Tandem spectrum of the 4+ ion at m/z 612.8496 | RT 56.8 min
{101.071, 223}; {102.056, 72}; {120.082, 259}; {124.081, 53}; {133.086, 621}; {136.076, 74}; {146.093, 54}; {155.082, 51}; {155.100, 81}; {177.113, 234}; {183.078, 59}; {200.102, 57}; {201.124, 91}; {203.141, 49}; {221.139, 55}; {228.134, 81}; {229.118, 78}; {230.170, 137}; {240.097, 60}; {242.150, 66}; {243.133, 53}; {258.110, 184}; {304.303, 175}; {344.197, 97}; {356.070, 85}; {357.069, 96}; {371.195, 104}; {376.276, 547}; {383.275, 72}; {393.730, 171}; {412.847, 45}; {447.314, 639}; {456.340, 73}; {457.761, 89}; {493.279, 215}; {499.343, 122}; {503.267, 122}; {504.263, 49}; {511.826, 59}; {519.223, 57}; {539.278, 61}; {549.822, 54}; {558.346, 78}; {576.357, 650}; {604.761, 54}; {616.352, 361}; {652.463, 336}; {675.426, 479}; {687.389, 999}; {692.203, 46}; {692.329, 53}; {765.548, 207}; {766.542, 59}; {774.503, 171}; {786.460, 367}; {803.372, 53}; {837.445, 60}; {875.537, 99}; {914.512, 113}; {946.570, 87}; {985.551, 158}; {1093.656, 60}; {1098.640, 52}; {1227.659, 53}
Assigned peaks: 376.276 (y1), 447.314 (y2), 576.357 (y3), 675.426 (y4), 774.503 (y5), 875.537 (y6), 946.570 (y7), 1093.656 (y8), 503.267 (b3), 616.352 (b4), 687.389 (b5), 786.460 (b6), 914.512 (b7), 985.551 (b8), 1098.640 (b9), 558.346 (y3-H2O), 200.102 (internal QA), 201.124 (internal TV), 228.134 (internal VQ), 229.118 (internal VE), 240.097 (internal EQ-H2O), 243.133 (internal EL), 258.110 (internal EQ), 371.195 (internal LEQ), 101.071 (immonium Q), 102.056 (immonium E), 120.082 (immonium F), 230.170 (whole tag)
Peptide: [TMT6plex]-SGELAVQALEQFATVVEAK[TMT6plex] (prob. 99%)
Molecular formula: C104[13C]8H184N24[15N]2O34
Theoretical neutral mass: 2447.3677 Da
Precursor error: +0.6 ppm
Matched intensity: 62%
Bond coverage: 15 of 18
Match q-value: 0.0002
Organism: Rattus norvegicus
Neutral mass: 2447.369 Da
Residues the ladder does not order: S1-E3, E10-Q11

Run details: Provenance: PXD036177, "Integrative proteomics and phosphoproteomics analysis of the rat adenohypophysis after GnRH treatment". Sample origin: Rattus norvegicus. Sample details: material: adenohypophysis; multiplexed conditions: negative control and GnRH (gonadorelin) treated. Proteolysis was carried out with trypsin. Note that the data were acquired on Q Exactive HF with HCD fragmentation.